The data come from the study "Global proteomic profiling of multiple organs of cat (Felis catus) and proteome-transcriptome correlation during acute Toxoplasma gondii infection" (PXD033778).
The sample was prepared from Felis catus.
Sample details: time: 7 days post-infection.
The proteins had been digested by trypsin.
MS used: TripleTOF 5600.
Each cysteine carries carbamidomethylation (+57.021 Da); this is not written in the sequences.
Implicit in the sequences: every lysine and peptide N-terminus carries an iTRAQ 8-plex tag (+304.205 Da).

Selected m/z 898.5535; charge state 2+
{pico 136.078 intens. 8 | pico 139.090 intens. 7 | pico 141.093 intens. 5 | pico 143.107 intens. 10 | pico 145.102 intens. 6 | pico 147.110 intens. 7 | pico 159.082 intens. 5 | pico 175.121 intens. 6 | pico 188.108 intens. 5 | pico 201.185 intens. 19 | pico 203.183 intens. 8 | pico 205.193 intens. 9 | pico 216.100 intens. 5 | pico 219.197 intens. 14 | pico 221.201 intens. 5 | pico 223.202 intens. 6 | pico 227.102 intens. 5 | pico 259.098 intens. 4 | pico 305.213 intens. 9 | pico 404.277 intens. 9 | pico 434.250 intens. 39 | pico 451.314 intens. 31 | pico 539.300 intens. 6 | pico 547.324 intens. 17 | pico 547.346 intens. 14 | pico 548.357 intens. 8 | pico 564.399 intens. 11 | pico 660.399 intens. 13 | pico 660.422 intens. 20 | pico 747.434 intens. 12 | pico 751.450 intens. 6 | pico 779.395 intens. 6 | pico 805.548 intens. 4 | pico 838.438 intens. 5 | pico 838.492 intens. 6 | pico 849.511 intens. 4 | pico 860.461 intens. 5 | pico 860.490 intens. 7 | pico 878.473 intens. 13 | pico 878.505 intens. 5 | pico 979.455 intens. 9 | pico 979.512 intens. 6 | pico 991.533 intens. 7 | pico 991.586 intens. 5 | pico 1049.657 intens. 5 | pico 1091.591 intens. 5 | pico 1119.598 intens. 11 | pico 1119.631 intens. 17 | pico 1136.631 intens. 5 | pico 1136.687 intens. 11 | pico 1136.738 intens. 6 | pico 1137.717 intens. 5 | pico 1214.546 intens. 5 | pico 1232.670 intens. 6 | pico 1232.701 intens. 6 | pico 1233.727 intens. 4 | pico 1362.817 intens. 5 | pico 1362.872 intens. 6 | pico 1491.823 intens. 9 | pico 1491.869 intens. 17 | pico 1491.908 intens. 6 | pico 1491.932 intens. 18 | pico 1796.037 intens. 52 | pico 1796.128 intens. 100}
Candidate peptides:
- ELISMIQILK: 0.99
Modifications: only the fixed ones
Mass error: -9.9 ppm
Matched intensity: 27%
Measured neutral mass: 1795.092 Da
Interpreted peaks: 451.31 y1; 564.40 y2; 805.55 y4; 1049.66 y6; 1136.69 y7; 1362.87 y9; 434.25 b1; 547.35 b2; 660.42 b3; 878.51 b5; 991.59 b6; 1119.63 b7; 1232.70 b8; 860.49 b5-18; 305.21 tag ion